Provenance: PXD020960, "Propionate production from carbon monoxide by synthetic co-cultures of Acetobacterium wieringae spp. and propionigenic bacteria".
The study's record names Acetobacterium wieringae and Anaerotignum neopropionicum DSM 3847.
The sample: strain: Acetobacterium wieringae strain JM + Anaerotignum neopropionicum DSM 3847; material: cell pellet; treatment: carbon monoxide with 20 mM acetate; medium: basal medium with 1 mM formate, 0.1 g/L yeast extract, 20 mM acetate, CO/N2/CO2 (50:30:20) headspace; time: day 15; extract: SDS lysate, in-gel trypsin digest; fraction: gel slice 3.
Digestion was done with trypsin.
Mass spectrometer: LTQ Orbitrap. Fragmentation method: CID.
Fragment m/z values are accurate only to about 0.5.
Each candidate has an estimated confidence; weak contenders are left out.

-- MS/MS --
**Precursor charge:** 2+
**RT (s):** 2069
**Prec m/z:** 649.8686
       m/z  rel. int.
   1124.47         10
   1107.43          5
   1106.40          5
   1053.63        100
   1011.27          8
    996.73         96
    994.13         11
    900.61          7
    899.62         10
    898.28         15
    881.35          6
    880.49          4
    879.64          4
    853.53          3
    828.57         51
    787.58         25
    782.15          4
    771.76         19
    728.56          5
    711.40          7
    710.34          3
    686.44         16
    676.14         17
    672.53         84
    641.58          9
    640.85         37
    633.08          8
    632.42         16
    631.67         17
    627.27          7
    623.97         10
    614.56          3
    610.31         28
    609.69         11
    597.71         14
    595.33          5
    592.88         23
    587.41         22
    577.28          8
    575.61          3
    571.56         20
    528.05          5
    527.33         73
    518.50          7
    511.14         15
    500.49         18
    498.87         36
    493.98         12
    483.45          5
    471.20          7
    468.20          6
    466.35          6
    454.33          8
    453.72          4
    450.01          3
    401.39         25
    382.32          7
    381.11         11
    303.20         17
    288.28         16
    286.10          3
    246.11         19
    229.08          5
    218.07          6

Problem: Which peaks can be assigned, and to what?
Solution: 288.28 -> y2 +IR | 401.39 -> y3 +I | 500.49 -> y4 +V | 571.56 -> y5 +A | 672.53 -> y6 +T | 828.57 -> y8 +GV | 899.62 -> y9 +A | 996.73 -> y10 +P | 498.87 -> y10^2 | 1053.63 -> y11 +G | 527.33 -> y11^2 | 592.88 -> y12^2 +M | 246.11 -> b2 +NM | 303.20 -> b3 +G | 471.20 -> b5 +PA | 627.27 -> b7 +GV | 728.56 -> b8 +T | 483.45 -> y4-NH3 | 229.08 -> b2-NH3 | 286.10 -> b3-NH3 | 454.33 -> b5-NH3 | 610.31 -> b7-NH3 | 710.34 -> b8-H2O | 711.40 -> b8-NH3 | 880.49 -> b10-H2O | 640.85 -> precursor-H2O^2 | 900.61 -> y9 iso1

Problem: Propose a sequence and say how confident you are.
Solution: NMGPAGVTAVIIR 99%

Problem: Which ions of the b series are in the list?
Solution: b2, b3, b5, b7 and b8.

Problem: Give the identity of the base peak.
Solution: The ion observed at m/z 1053.63 is y11. It represents the last 11 residues (GPAGVTAVIIR), charge 1+.

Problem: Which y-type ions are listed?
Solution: y2, y3, y4, y5, y6, y8, y9, y10, y11 and y12.

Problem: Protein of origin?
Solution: Phosphoserine aminotransferase (serC, A0A5D0WNC9, Acetobacterium wieringae), residues 199 to 211.